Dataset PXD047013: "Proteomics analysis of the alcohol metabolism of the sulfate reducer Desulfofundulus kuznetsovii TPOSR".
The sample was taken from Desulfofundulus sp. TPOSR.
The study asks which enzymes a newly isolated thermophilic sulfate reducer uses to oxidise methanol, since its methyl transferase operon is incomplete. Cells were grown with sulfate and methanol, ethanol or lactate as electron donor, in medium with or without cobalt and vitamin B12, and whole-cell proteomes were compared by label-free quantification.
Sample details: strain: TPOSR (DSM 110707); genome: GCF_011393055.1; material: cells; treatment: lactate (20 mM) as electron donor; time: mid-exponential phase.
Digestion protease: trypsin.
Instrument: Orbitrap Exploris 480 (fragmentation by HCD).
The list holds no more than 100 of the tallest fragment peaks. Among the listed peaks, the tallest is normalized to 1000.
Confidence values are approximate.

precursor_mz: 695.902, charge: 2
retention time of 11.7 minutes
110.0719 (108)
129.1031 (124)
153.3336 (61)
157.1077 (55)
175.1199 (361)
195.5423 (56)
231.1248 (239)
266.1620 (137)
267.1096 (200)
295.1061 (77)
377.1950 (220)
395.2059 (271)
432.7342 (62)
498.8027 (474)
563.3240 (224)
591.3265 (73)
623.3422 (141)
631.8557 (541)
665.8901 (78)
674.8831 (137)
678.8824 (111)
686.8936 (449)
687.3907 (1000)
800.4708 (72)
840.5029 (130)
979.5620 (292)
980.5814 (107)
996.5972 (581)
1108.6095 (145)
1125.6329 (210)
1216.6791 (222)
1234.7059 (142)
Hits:
* KHEPVGIGRLER | 0.90
Modified residues: none; Matched intensity: 81%; Protein: Glutamate synthase (NADPH/NADH) small chain (SAMN02745219_02206, A0A1M6I5E3); Order not shown by the fragments: P4-V5, G6-E11
Identified fragments:
y1: 175.1199
y7: 800.4708
y9: 996.5972
y9++: 498.8027
y10: 1125.6329
y10++: 563.3240
y11++: 631.8557
b2: 266.1620
b3: 395.2059
b5: 591.3265
b11: 1216.6791
y1-H2O: 157.1077
y9-NH3: 979.5620
y10-NH3: 1108.6095
y11-NH3++: 623.3422
b3-H2O: 377.1950
p-H2O++: 686.8936
p-NH3++: 687.3907
HE internal: 267.1096
H immonium: 110.0719